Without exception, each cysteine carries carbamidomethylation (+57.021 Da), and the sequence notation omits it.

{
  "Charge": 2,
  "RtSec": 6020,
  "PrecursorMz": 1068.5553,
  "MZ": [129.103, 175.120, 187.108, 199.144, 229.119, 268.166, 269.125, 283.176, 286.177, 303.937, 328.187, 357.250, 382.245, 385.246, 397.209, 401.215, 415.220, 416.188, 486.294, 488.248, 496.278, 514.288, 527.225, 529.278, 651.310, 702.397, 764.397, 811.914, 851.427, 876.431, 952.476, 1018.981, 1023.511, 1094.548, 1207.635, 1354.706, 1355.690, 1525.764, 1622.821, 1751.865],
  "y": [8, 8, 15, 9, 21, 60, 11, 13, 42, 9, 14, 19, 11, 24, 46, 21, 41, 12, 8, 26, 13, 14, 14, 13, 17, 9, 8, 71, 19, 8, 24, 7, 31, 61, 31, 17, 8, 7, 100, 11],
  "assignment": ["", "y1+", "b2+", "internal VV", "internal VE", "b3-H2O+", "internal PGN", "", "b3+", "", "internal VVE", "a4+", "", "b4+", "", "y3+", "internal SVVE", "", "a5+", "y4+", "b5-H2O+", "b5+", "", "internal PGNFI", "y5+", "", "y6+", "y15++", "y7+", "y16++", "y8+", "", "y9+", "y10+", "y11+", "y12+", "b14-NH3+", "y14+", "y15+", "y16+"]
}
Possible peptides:
- VSVVEPGNFIAATSLYSPER [0.99]
Calculated mass: 2135.0899 Da
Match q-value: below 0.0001
Protein match: D-beta-hydroxybutyrate dehydrogenase, mitochondrial (Bdh1, Q80XN0)
Order taken from the database: V1-S2, G7-N8, P18-E19

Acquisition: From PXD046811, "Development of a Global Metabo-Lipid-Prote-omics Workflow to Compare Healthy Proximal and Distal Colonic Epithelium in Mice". The sample originates from Mus musculus. The sample: genotype: wild type; health: healthy. The proteins had been digested by trypsin. Instrument: Q Exactive HF-X (fragmentation by HCD).